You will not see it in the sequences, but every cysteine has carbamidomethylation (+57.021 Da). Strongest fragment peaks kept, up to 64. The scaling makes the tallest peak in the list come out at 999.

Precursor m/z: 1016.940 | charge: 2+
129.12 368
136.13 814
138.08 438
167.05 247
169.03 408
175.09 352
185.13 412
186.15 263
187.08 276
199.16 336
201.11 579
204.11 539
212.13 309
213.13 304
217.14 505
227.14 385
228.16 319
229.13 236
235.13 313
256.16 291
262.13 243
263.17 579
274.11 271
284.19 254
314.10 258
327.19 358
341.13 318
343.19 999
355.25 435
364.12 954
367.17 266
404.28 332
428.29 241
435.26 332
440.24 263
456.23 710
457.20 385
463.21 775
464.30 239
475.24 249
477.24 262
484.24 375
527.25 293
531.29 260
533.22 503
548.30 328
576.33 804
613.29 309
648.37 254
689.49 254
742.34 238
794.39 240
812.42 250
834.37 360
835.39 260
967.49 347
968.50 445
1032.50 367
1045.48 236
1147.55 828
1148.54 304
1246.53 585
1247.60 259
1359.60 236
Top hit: AEYVLIVDS[+79.9663]EGEDEAASR (confidence 99%)
Formula: C82H130N21O37P | Monoisotopic mass: 2031.8674 Da | From protein: Muscular LMNA-interacting protein (MLIP, Q5VWP3) | Residues: 138-155 | Organism: Homo sapiens | Neutral mass: 2031.865 Da | Order not fixed by the main ion series: A1-E2, V7-E10, G11-E12
Fragment matches: {"136.13": "imm. Y", "175.09": "y1", "201.11": "b2", "262.13": "y2", "364.12": "b3", "404.28": "y4", "435.26": "a4", "463.21": "b4", "464.30": "b4 iso1", "533.22": "y5", "548.30": "a5", "576.33": "b5", "648.37": "y6", "689.49": "b6", "834.37": "y8", "967.49": "p-H3PO4²⁺", "1032.50": "y10-H3PO4", "1147.55": "y11-H3PO4", "1148.54": "y11-H3PO4 iso1", "1246.53": "y12-H3PO4", "1247.60": "y12-H3PO4 iso1", "1359.60": "y13-H3PO4"}

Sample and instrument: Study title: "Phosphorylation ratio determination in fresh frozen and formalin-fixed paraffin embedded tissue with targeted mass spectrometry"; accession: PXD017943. Derived from Homo sapiens. Sample conditions: material: fresh frozen brain tissue; clinical group: normal brain. The measurements were made on Orbitrap Fusion Lumos. The fragment scans are low resolution (about ±0.5 m/z).